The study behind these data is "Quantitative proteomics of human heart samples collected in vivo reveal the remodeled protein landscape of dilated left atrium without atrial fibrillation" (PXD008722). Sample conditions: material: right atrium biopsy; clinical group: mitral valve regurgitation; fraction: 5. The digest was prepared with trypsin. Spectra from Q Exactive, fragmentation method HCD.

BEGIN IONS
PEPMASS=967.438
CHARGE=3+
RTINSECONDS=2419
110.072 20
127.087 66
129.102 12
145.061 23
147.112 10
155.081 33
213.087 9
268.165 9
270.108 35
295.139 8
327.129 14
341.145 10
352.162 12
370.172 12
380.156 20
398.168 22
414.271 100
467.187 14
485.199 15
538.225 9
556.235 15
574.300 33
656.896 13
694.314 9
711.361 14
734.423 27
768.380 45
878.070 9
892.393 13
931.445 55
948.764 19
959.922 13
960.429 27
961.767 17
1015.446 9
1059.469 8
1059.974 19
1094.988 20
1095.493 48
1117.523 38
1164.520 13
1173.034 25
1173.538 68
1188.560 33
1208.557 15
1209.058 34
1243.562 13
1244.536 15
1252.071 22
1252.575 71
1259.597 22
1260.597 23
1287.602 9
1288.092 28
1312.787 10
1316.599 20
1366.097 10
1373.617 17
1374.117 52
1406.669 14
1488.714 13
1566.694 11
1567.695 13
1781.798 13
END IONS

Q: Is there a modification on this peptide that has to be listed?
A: Yes, it carries deamidation on N3, carbamidomethylation on C16 and carbamidomethylation on C24.

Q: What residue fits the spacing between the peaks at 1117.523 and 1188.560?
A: The residue mass of alanine (A) is 71.037, which matches the gap of 71.037.

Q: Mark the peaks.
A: H immonium at 110.07, a2 at 127.09, y1-H2O at 129.10, y1 at 147.11, b2 at 155.08, internal PN(deam) at 213.09, internal PGL at 268.17, b3 at 270.11, b4 at 327.13, internal PN(deam)GA at 341.15, a5 at 370.17, b5-H2O at 380.16, b5 at 398.17, y4 at 414.27, b6-H2O at 467.19, b6 at 485.20, b7-H2O at 538.23, b7 at 556.24, y5 at 574.30, b9-H2O at 694.31, y6 at 711.36, y7 at 768.38, b19^2 at 892.39, y8 at 931.45, y16^2 at 959.92, y16^2 13C at 960.43, precursor-NH3^3 at 961.77, y17-NH3^2 at 1015.45, y18^2 at 1059.47, y18^2 13C at 1059.97, y19^2 at 1094.99, y19^2 13C at 1095.49, y9 at 1117.52, y21-NH3^2 at 1164.52, y21^2 at 1173.03, y21^2 13C at 1173.54, y10 at 1188.56, y22^2 at 1208.56, y22^2 13C at 1209.06, y23-NH3^2 at 1243.56, y23^2 at 1252.07, y11 at 1259.60, y11 13C at 1260.60, y24^2 at 1287.60, b15-H2O at 1316.60, y26^2 at 1373.62, y26^2 13C at 1374.12, y12 at 1406.67, y13 at 1566.69, y13 13C at 1567.70, y15 at 1781.80

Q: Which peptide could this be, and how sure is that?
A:
1. GPN(deam)GASAGVAAQHSQC(cam)FAAWYGHC(cam)PGLK	0.99